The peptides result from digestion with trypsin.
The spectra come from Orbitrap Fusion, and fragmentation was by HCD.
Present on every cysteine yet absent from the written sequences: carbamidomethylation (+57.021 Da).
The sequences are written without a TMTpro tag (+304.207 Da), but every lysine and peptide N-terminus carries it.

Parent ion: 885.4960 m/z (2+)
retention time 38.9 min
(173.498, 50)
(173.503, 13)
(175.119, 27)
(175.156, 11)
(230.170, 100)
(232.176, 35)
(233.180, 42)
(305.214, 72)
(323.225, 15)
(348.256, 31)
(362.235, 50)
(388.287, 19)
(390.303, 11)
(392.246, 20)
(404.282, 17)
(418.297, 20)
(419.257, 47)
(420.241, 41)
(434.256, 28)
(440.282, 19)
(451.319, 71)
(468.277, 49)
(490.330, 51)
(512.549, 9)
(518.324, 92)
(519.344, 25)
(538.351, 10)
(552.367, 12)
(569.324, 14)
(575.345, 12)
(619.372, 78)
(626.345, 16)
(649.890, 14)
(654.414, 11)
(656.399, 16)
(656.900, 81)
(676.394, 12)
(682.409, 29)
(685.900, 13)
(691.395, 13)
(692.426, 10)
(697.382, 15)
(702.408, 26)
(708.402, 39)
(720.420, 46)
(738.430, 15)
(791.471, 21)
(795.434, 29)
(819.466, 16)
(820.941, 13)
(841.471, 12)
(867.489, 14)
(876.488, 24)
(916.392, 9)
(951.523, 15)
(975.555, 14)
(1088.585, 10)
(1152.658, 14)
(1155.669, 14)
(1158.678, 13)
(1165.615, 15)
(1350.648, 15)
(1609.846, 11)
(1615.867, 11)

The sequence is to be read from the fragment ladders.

The precursor at m/z 885.4960, charge 2+, has a neutral mass of 1768.977 Da.

y series, C-terminal residue first, counted from water plus a proton (19.018):
y1 451.319: +432.301 = K(+304.21)
y3 708.402: +257.083 = tentatively C(+57.02) + P, or E + Q, order unknown
y4 795.434: +87.032 = S
y? 951.523: +156.089 = tentatively R, or G + V, order unknown
y? 1088.585: +137.062 = H
The last y ion falls 681.40 short of MH+, which corresponds to an unassigned stretch

b series, reading in from the N-terminus, initial value a proton (1.007):
b1 418.297: +417.290 = L/I with the terminal +304.21
b2 519.344: +101.047 = T
b3 682.409: +163.065 = Y
b4 819.466: +137.057 = H
b5 876.488: +57.022 = G
b6 975.555: +99.067 = V

These singly charged ions give only part of the sequence: LTYHGVS[257.083]K. Leu and Ile weigh the same, so both are written L.

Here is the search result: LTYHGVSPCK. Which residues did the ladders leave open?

PC[+57.0215] weighs 257.083, for the gap of 257.083.
Whole peptide: calculated 1768.979 Da, measured 1768.977.

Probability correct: 99%
Annotated peaks: [(451.319, "y1"), (708.402, "y3"), (795.434, "y4"), (951.523, "y6"), (1088.585, "y7"), (418.297, "b1"), (519.344, "b2"), (682.409, "b3"), (819.466, "b4"), (876.488, "b5"), (975.555, "b6"), (390.303, "a1"), (654.414, "a3"), (791.471, "a4"), (305.214, "cleaved tag")]